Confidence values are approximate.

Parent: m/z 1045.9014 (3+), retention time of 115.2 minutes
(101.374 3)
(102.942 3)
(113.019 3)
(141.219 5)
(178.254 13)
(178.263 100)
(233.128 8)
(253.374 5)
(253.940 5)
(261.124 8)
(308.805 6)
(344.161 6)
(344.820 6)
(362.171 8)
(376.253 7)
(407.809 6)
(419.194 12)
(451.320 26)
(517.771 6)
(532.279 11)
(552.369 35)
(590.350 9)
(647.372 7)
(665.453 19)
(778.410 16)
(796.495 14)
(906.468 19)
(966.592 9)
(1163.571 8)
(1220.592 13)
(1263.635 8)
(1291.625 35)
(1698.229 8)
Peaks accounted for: PY-CO internal at 233.128 | PY internal at 261.124 | PYT-H2O internal at 344.161 | PYT internal at 362.171 | b(1) at 376.253 | PYTG internal at 419.194 | y(1) at 451.320 | PYTGI internal at 532.279 | y(2) at 552.369 | b(3) at 590.350 | b(4) at 647.372 | y(3) at 665.453 | b(5) at 778.410 | y(4) at 796.495 | b(6) at 906.468 | y(6) at 966.592 | b(8) at 1163.571 | b(9) at 1220.592 | a(10) at 1263.635 | b(10) at 1291.625
Best candidate: [+304.2071]-AVDGMQQEGAPYTGILYAGIMLTK[+304.2071] (confidence 99%)
Chemical formula: C128[13C]14H229N29[15N]4O41S2
Theoretical neutral mass: 3134.6641 Da
Error: +5.8 ppm
Share of listed intensity explained: 63%
Cleavages seen: 13 of 23
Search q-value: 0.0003
Protein match: Trifunctional purine biosynthetic protein adenosine-3 (Gart, Q64737)
Location: 258-281
Taxon: Mus musculus
Order taken from the database: V2-D3, Q7-E8, P11-A18, G19-I20

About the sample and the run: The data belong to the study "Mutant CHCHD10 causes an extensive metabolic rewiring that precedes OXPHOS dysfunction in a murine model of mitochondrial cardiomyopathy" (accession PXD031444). Taxon: Mus musculus. Sample conditions: material: heart. Protein cleavage by trypsin. Fragment spectra were generated by HCD and measured on Orbitrap Fusion Lumos.